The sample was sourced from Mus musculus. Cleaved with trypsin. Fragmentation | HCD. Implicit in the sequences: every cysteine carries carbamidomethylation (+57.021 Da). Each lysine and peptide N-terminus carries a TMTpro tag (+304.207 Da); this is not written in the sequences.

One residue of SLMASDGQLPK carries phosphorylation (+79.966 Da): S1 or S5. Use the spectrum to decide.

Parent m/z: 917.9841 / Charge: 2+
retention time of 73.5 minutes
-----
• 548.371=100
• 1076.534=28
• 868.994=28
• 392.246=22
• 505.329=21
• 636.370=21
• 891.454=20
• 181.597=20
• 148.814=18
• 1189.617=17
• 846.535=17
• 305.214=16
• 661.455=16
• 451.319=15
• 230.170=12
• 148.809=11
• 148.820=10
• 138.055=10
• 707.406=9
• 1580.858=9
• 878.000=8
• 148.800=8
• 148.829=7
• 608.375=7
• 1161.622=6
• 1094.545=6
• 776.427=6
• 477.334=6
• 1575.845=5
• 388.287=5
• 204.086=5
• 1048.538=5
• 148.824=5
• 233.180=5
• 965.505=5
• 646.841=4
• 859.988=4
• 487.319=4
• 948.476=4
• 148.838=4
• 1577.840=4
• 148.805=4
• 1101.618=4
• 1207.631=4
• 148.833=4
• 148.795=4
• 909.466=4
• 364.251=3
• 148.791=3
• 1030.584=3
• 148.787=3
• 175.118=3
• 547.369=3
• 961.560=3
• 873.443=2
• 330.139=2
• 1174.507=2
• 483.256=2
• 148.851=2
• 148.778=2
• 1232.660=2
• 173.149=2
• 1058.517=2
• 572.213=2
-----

The modification lies on S5, hence SLMAS[+79.9663]DGQLPK. Take b1 at 392.246, b2 at 505.329 and b3 at 636.370: this evidence fits S5 and not S1.

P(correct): 99%
Peak labels:
305.214,tag ion
364.251,a1
392.246,b1
451.319,y1
477.334,a2
487.319,b2-18
505.329,b2
548.371,y2
608.375,a3
636.370,b3
661.455,y3
707.406,b4
776.427,b5-98
846.535,y5
868.994,prec-98(2+)
891.454,b6-98
909.466,prec-17(2+)
948.476,b7-98
961.560,y6
1030.584,y7-98
1076.534,b8-98
1101.618,y8-98
1174.507,b8
1189.617,b9-98
1232.660,y9-98